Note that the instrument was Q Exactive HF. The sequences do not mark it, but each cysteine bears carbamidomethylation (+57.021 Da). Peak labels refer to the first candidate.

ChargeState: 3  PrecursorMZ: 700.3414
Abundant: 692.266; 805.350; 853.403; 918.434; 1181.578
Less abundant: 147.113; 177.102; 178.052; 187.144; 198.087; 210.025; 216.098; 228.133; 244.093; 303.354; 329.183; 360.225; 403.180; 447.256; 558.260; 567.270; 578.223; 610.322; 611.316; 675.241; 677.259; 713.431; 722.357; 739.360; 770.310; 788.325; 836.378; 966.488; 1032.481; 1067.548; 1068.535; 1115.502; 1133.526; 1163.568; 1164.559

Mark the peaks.
147.113 → y1 +K
360.225 → y3 +NV
447.256 → y4 +S
610.322 → y5 +Y
739.360 → y6 +E
853.403 → y7 +N
966.488 → y8 +L
1067.548 → y9 +T
1181.578 → y10 +N
578.223 → b5
692.266 → b6 +N
805.350 → b7 +L
403.180 → b7++
918.434 → b8 +I
1032.481 → b9 +N
1133.526 → b10 +T
567.270 → b10++
836.378 → y7-NH3
1163.568 → y10-H2O
1164.559 → y10-NH3
675.241 → b6-NH3
788.325 → b7-NH3
1115.502 → b10-H2O
558.260 → b10-H2O++
198.087 → internal NT-H2O
216.098 → internal NT
228.133 → internal NL
244.093 → internal NE
329.183 → internal INT
611.316 → y5 iso1
1068.535 → y9 iso1

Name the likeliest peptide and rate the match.
KCDSSNLINTLNEYSNVK (0.99)

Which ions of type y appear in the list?
y1, y3, y4, y5, y6, y7, y8, y9 and y10.

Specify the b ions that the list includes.
b5, b6, b7, b8, b9 and b10.

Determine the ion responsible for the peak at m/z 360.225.
The m/z 360.225 peak is y3, meaning the last 3 residues (NVK), charge 1+.